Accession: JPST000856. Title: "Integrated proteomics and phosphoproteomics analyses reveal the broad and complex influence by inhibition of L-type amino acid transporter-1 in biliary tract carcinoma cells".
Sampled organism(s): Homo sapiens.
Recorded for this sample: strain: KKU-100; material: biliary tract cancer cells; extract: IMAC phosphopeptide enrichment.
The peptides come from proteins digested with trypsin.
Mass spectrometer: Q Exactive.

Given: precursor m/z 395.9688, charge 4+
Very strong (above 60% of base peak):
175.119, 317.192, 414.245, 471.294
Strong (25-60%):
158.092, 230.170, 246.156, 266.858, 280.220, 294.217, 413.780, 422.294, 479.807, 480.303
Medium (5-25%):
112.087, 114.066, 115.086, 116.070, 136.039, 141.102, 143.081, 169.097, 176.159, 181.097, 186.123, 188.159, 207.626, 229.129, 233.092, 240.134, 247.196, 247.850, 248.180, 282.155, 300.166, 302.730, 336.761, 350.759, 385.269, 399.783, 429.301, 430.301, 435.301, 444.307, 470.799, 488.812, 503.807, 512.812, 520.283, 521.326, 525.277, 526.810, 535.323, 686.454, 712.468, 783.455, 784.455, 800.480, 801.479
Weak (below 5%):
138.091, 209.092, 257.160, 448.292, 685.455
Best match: [TMT6plex]-K[TMT6plex]LS[Phospho]GDQPAAR (99%)
Modifications: a TMT 6/10/11-plex tag on the N-terminus, a TMT 6/10/11-plex tag on K1 and phosphorylation on S3 | Error: -1.8 ppm | Matched intensity: 59% | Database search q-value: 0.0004 | Source protein: Treacle protein (TCOF1, Q13428) | Position in protein: 1348-1357 | Observed mass: 1579.846 Da | Order taken from the database: S3-D5
Peaks accounted for: 112.09 immonium R-NH3 | 115.09 internal AA-CO | 141.10 internal PA-CO | 143.08 internal AA | 158.09 y1-NH3 | 169.10 internal PA | 175.12 y1 | 207.63 y4++ | 229.13 y2-NH3 | 230.17 intact tag | 240.13 internal PAA | 246.16 y2 | 294.22 b1++ | 300.17 y3-NH3 | 317.19 y3 | 350.76 b2++ | 385.27 b3-H3PO4++ | 413.78 b4-H3PO4++ | 414.25 y4 | 471.29 b5-H3PO4++ | 520.28 b5++ | 525.28 y5-NH3 | 535.32 b6-H3PO4++